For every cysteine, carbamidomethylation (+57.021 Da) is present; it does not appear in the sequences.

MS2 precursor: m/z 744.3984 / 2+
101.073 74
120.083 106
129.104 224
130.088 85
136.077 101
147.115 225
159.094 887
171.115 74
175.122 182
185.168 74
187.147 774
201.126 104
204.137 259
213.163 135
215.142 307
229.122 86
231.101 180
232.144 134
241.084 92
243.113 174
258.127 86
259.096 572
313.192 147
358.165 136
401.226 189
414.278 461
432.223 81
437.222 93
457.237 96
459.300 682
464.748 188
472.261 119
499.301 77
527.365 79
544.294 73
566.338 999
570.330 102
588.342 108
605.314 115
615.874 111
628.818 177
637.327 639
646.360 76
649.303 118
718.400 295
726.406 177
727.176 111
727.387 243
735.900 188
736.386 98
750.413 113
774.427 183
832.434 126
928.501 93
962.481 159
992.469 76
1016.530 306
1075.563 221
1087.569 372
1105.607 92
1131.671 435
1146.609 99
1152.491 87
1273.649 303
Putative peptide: TLWANQWEPSKK
Match probability: 99%
Molecular formula: C69H102N18O19
Calculated mass: 1486.7569 Da
Stretches of unproven order: T1-L2, N5-Q6, P9-K11
Fragment matches: Imm-W (159.09), a2 (187.15), y4 (459.30), y10 2+ (637.33), y9 (1087.57), b2 (215.14), y8 (1016.53), y10 (1273.65), y1 (147.12), y1-H2O (129.10), b3 (401.23), y6 (774.43), y10-NH3 2+ (628.82), internal NQ (243.11), internal PSK (313.19), b4 (472.26), y5 (588.34), y5-H2O (570.33), internal WA (258.13), y1-NH3 (130.09), Imm-Q (101.07), y9 2+ (544.29)
Probably mixed in: EEVPAGEHIIPIGK [z=2] - y2 (204.14), b2 (259.10), b3 (358.17), y4 (414.28), y5 (527.37), b10 (1075.56), y11 (1131.67)

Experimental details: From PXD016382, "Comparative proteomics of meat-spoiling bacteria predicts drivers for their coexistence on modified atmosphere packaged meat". Digestion protease: trypsin. Mass spectrometer Q Exactive HF-X, fragmentation HCD.